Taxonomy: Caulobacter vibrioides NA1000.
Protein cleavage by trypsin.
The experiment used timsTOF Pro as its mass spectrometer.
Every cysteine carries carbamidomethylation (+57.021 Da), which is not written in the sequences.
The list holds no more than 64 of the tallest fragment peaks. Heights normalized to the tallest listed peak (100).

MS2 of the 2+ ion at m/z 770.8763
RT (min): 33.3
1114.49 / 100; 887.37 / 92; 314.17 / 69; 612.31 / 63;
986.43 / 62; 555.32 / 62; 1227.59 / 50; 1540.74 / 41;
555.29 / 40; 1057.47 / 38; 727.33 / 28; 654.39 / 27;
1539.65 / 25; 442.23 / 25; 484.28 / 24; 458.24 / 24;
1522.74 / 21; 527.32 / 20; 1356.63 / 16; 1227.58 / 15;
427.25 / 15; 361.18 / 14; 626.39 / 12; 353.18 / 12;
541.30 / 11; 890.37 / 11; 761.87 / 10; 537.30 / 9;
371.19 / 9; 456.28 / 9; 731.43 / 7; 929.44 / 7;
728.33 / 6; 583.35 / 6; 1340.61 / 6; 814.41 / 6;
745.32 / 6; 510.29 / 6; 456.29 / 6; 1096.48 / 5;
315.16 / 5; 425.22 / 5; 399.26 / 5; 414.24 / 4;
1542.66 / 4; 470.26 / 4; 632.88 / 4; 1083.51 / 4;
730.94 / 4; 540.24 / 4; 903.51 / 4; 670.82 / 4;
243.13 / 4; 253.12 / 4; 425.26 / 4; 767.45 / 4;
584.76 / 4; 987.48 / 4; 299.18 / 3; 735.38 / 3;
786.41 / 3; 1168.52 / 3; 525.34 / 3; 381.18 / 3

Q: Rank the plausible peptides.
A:
1) ALELGAVCDGPPGER	secure

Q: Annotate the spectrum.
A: 361.18 = y3+, 458.24 = y4+, 555.29 = y5+, 612.31 = y6+, 727.33 = y7+, 887.37 = y8+, 986.43 = y9+, 1057.47 = y10+, 1114.49 = y11+, 1227.58 = y12+, 1356.63 = y13+, 314.17 = b3+, 427.25 = b4+, 484.28 = b5+, 555.32 = b6+, 654.39 = b7+, 814.41 = b8+, 929.44 = b9+, 1083.51 = b11+, 1096.48 = y11-H2O+, 537.30 = b6-H2O+, 399.26 = a4+, 456.28 = a5+, 527.32 = a6+, 626.39 = a7+, 786.41 = a8+, 761.87 = p-H2O++, 1540.74 = p+, 243.13 = int LE, 371.19 = int ELGA, 381.18 = int PPGE